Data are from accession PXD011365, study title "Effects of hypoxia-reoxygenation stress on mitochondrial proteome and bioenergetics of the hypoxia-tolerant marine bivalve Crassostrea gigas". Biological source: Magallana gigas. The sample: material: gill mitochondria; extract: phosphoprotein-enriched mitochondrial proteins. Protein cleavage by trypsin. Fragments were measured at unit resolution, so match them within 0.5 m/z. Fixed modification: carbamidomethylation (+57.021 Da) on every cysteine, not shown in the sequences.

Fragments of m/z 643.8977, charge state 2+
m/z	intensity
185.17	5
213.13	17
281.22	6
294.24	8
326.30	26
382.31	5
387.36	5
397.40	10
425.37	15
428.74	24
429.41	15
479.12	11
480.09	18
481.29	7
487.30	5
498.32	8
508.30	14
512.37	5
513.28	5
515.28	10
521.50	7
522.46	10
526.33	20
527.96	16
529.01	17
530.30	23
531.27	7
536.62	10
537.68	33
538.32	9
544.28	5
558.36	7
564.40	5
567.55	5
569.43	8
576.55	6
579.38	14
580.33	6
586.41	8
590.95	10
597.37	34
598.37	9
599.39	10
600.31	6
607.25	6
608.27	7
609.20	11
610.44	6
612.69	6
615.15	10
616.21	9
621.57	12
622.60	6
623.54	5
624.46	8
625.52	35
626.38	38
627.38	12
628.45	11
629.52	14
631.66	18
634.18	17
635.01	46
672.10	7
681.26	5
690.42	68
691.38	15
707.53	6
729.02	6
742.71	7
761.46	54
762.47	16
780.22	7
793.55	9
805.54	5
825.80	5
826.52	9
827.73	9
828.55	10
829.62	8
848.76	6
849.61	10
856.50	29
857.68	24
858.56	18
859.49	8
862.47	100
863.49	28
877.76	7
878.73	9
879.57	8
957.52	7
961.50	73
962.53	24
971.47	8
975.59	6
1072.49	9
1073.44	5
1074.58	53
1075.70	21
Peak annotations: 294.24 [y2 +FK]; 480.09 [y3 +W]; 690.42 [y5 +PL]; 761.46 [y6 +A]; 862.47 [y7 +T]; 961.50 [y8 +V]; 1074.58 [y9 +I]; 537.68 [y9++]; 213.13 [b2 +VL]; 326.30 [b3 +I]; 425.37 [b4 +V]; 526.33 [b5 +T]; 597.37 [b6 +A]; 508.30 [b5-H2O]; 579.38 [b6-H2O]; 975.59 [b9-H2O]; 185.17 [a2]; 498.32 [a5]; 569.43 [a6]; 635.01 [prec-H2O++]; 580.33 [b6-H2O isotope]; 598.37 [b6 isotope]; 691.38 [y5 isotope]; 762.47 [y6 isotope]; 863.49 [y7 isotope]; 962.53 [y8 isotope]; 1075.70 [y9 isotope]
Plausible peptides: {"VLIVTAPLWFK": 0.99}
Precursor mass error: +0.8 ppm
Share of listed intensity explained: 50%
Measured neutral mass: 1285.781 Da
Order not fixed by the main ion series: V1-L2, P7-L8, F10-K11